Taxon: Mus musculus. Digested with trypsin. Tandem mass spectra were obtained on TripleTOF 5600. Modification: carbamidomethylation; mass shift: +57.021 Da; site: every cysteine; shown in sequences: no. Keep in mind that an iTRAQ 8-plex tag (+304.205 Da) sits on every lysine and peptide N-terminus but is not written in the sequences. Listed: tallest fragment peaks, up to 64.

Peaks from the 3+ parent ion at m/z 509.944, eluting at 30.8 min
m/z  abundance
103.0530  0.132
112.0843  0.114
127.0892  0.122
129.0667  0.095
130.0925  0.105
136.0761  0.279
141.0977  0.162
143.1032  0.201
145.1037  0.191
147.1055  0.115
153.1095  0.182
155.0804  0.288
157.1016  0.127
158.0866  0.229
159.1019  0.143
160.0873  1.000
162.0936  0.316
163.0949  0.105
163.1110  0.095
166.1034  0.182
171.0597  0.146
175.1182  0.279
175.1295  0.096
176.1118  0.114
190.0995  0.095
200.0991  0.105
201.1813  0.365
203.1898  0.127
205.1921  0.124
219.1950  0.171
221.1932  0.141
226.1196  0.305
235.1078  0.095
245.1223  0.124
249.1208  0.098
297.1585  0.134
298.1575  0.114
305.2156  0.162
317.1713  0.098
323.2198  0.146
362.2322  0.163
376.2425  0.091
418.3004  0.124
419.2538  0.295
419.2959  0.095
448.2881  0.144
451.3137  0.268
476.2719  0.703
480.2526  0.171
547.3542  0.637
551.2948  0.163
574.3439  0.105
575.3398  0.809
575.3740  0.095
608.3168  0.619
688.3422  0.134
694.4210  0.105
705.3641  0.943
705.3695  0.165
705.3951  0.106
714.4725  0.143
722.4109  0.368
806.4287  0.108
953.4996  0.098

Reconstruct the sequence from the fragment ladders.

In neutral form, the 3+ precursor at m/z 509.944 has a mass of 1526.810 Da.

y ladder (C-terminus first), start = water + proton (19.018):
y1 175.1182: +156.1004 = R
y ion 480.2526: +305.1344 = an unread stretch
y ion 551.2948: +71.0422 = A
y ion 608.3168: +57.0220 = G
y ion 705.3695: +97.0527 = P
y ion 806.4287: +101.0592 = T
y ion 953.4996: +147.0709 = F
From the last y ion to the whole peptide (MH+): 574.32 = an unread stretch

The b-ion series, read from the N-terminus, with a start of 1.007 (one proton):
b1 362.2322: +361.2249 = G with the terminal +304.21
b2 419.2538: +57.0216 = G
b3 476.2719: +57.0181 = G
b4 575.3398: +99.0679 = V
b5 722.4109: +147.0711 = F

Partial sequence: GGGVFTPGA<305.1344>R.

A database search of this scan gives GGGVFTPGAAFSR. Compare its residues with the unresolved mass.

305.1344 Da is AFS, whose residues add up to 305.138.
Peptide mass: 1526.815 Da (calculated).

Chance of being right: 99%
Ions assigned: 175.1182 (y1); 480.2526 (y4); 551.2948 (y5); 608.3168 (y6); 705.3695 (y7); 806.4287 (y8); 953.4996 (y9); 362.2322 (b1); 419.2538 (b2); 476.2719 (b3); 575.3398 (b4); 722.4109 (b5); 245.1223 (y2-NH3); 688.3422 (y7-NH3); 448.2881 (a3); 694.4210 (a5); 226.1196 (int. PGA)